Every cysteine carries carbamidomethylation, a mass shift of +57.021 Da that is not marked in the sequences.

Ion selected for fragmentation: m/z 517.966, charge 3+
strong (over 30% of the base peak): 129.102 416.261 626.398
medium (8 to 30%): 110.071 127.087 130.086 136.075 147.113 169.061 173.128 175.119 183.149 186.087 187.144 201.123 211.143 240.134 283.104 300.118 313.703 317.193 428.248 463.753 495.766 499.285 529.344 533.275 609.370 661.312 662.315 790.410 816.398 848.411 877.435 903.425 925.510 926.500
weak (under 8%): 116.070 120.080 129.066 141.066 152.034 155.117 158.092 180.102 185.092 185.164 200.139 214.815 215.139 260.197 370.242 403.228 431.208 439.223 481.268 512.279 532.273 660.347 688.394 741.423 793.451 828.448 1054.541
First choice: KAGLKEPSDPLVAAR
Posterior probability: 99%
PTMs: none
Elemental formula: C68H118N20O21
Calculated monoisotopic mass: 1550.8780 Da
Share of listed intensity explained: 47%
Bonds covered: 11 of 14
Observed mass: 1550.876 Da
Residues the ladder does not order: K1-A2, G3-L4
Fragment annotation: 626.398 is y6, 416.261 is y4, 175.119 is y1, 925.510 is y9, 317.193 is y3, 926.500 is b9, 529.344 is y5, 313.703 is y6^2, 183.149 is internal-PL-28, 240.134 is b3-17, 211.143 is internal-PL, 428.248 is internal-GLKE, 300.118 is internal-PSD, 609.370 is b6-18, 463.753 is b9^2, 741.423 is y7, 1054.541 is y10, 129.066 is internal-AG, 370.242 is b4, 200.139 is b2, 120.080 is b3-18^2, 158.092 is y1-17, 185.092 is internal-PS, 793.451 is b8-18, 512.279 is b10^2, 828.448 is y8

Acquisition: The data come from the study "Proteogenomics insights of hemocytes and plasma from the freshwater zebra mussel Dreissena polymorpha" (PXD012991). Origin (species): Dreissena polymorpha. The sample was digested using trypsin. Mass spectrometer used: Q Exactive.